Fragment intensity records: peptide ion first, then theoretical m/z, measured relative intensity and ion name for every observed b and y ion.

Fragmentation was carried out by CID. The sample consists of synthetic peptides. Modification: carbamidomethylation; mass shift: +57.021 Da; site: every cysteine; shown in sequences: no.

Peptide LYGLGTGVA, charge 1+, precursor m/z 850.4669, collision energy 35
404.214 10 y_5
447.260 3 b_4
504.282 6 b_5
517.298 10 y_6
574.320 35 y_7
605.329 10 b_6
662.351 13 b_7
737.383 3 y_8
761.419 100 b_8

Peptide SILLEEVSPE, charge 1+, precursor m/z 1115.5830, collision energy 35
427.292 3 b_4
556.334 1 b_5
560.256 2 y_5
685.377 7 b_6
784.445 34 b_7
871.477 100 b_8
915.467 2 y_8
968.530 3 b_9
1028.551 5 y_9

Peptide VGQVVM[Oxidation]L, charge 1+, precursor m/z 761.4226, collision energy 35
279.137 14 y_2
285.156 23 b_3
378.206 45 y_3
384.224 40 b_4
477.274 12 y_4
483.293 100 b_5
605.333 13 y_5
630.328 93 b_6
662.354 5 y_6

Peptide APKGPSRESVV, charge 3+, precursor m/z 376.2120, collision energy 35
118.086 4 y_1
455.741 3 b_9++
505.275 100 b_10++
528.296 2 y_10++

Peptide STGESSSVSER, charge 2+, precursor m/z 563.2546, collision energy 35
175.119 5 y_1
189.087 15 b_2
246.108 2 b_3
289.151 2 y_5++
304.162 5 y_2
375.151 42 b_4
376.183 6 y_7++
391.194 61 y_3
440.704 2 y_8++
462.183 14 b_5
469.215 17 y_9++
490.262 24 y_4
519.739 8 y_10++
549.215 18 b_6
577.294 40 y_5
636.247 6 b_7
664.326 51 y_6
735.316 13 b_8
751.358 100 y_7
822.348 4 b_9
880.401 7 y_8
937.422 80 y_9

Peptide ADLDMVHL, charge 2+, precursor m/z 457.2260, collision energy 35
132.102 4 y_1
187.071 34 b_2
269.161 27 y_2
300.155 26 b_3
364.194 33 y_6++
368.229 35 y_3
391.679 27 b_7++
415.182 22 b_4
421.707 4 y_7++
499.270 62 y_4
546.223 15 b_5
614.297 91 y_5
645.291 15 b_6
727.381 100 y_6
782.350 11 b_7
842.408 6 y_7

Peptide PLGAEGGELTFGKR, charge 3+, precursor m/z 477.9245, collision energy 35
211.144 7 b_2
304.679 2 y_5++
339.203 2 b_4
360.235 4 y_3
361.221 5 y_6++
454.253 1 y_8++
468.245 2 b_5
482.764 1 y_9++
507.304 6 y_4
547.285 6 y_10++
582.804 4 y_11++
608.352 7 y_5
611.315 100 y_12++
667.857 23 y_13++
711.331 5 b_8
721.436 2 y_6
824.415 2 b_9

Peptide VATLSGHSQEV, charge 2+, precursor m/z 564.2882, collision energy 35
171.113 3 b_2
247.129 4 y_2
272.160 6 b_3
385.245 4 b_4
441.227 3 b_9++
462.219 3 y_4
472.277 4 b_5
479.235 20 y_9++
505.749 100 b_10++
514.754 5 y_10++
599.278 1 y_5
656.300 14 y_6
666.357 3 b_7
743.332 23 y_7
753.389 2 b_8
856.416 6 y_8
881.448 21 b_9
957.464 14 y_9
1010.490 13 b_10
1028.501 1 y_10

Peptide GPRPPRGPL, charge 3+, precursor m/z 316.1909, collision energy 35
132.102 2 y_1
155.081 7 b_2
156.095 4 b_3++
204.621 3 b_4++
229.155 5 y_2
253.148 5 b_5++
270.169 2 y_5++
286.176 11 y_3
311.183 10 b_3
331.198 36 b_6++
359.709 100 b_7++
396.746 70 y_7++
408.235 40 b_4
442.277 7 y_4
445.272 16 y_8++
539.330 13 y_5

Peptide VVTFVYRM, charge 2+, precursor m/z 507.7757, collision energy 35
150.058 2 y_1
199.144 24 b_2
300.192 14 b_3
306.159 6 y_2
358.183 2 y_5++
408.707 25 y_6++
433.250 39 b_7++
447.260 11 b_4
458.241 4 y_7++
469.223 33 y_3
546.329 16 b_5
568.291 35 y_4
709.392 4 b_6
715.360 37 y_5
816.407 100 y_6
865.493 22 b_7
915.476 1 y_7

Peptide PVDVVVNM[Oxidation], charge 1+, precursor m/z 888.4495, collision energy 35
280.096 6 y_2
312.155 40 b_3
379.165 12 y_3
411.224 45 b_4
478.233 17 y_4
510.292 96 b_5
577.301 6 y_5
609.361 100 b_6
692.328 4 y_6
723.404 43 b_7

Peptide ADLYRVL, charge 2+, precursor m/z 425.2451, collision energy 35
132.102 6 y_1
187.071 30 b_2
231.170 7 y_2
300.155 32 b_3
332.213 69 y_5++
359.698 10 b_6++
387.271 61 y_3
389.727 5 y_6++
463.219 8 b_4
550.335 100 y_4
619.320 10 b_5
663.419 88 y_5
718.388 26 b_6
778.446 5 y_6

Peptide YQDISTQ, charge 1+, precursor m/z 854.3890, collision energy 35
292.129 14 b_2
335.156 3 y_3
407.156 61 b_3
448.240 9 y_4
520.240 100 b_4
563.267 21 y_5
607.272 42 b_5
691.326 6 y_6
708.320 91 b_6